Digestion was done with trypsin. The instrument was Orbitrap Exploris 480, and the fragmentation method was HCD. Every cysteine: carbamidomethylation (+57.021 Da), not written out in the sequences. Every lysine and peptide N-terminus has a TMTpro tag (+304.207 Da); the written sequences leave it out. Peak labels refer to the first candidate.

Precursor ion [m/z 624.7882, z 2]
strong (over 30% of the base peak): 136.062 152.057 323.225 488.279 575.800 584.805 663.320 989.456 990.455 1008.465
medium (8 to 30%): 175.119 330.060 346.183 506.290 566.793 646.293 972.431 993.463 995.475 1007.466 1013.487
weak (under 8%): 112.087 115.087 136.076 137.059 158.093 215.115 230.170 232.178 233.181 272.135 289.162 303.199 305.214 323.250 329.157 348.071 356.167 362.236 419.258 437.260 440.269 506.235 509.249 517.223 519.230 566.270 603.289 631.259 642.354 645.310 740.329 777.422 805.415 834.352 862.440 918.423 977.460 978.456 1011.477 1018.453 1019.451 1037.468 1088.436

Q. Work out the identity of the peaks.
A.
663.320 → y(7)
575.800 → precursor-H3PO4²⁺
488.279 → b(3)-H3PO4
346.183 → y(4)
175.119 → y(1)
646.293 → y(7)-NH3
642.354 → b(5)-H3PO4
158.093 → y(1)-NH3
509.249 → y(5)
136.076 → Imm-Y
805.415 → b(6)-H3PO4
329.157 → y(4)-NH3
112.087 → Imm-R-NH3
419.258 → b(2)
289.162 → y(3)
305.214 → intact tag
362.236 → b(1)
740.329 → b(5)
215.115 → y(2)-NH3
272.135 → y(3)-NH3
862.440 → b(7)-H3PO4
566.270 → y(6)

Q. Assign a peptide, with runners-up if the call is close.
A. GGS(ph)PGYGGGR
Match probability: 0.99

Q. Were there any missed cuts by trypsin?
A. No, none.

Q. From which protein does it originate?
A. Heterogeneous nuclear ribonucleoproteins A2/B1 (HNRNPA2B1, P22626), residues 257 to 266.